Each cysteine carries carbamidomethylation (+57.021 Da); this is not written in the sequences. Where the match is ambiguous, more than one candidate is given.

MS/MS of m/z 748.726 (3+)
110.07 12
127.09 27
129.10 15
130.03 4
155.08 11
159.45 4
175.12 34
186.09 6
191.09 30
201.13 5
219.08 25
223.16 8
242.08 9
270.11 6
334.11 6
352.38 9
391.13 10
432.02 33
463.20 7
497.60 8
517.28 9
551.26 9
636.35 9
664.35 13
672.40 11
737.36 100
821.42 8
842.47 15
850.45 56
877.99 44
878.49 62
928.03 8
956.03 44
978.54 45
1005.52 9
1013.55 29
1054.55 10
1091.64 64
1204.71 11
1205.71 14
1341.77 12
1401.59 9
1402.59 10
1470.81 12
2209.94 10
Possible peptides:
#1 M(ox)ADGVANVEHILKIGYLNDR: very strong, 99%
Modifications: oxidation on M1 | Chemical formula: C97H158N28O31S | Calculated mass: 2243.1369 Da | Share of listed intensity explained: 74% | Bond coverage: 14 of 19 | Protein match: Cytosolic 5'-nucleotidase 3A (NT5C3A, Q9H0P0) | Protein's organism: Homo sapiens | Observed mass: 2243.156 Da
Explained peaks: 737.36 -> y6+ | 1091.64 -> y9+ | 878.49 -> y15++ isotope | 850.45 -> y7+ | 978.54 -> y8+ | 956.03 -> y17++ | 877.99 -> y15++ | 175.12 -> y1+ | 191.09 -> a2+ | 1013.55 -> y18++ | 219.08 -> b2+ | 842.47 -> y14++ | 1205.71 -> y10+ isotope | 1341.77 -> y11+ | 110.07 -> Imm-H | 1470.81 -> y12+ | 155.08 -> b2-CH4SO+ | 1204.71 -> y10+ | 391.13 -> b4+ | 517.28 -> y4+ | 334.11 -> b3+ | 270.11 -> b3-CH4SO+ | 186.09 -> internal AN

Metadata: The specimen is from Homo sapiens. The sample was digested using trypsin. Fragmented by HCD.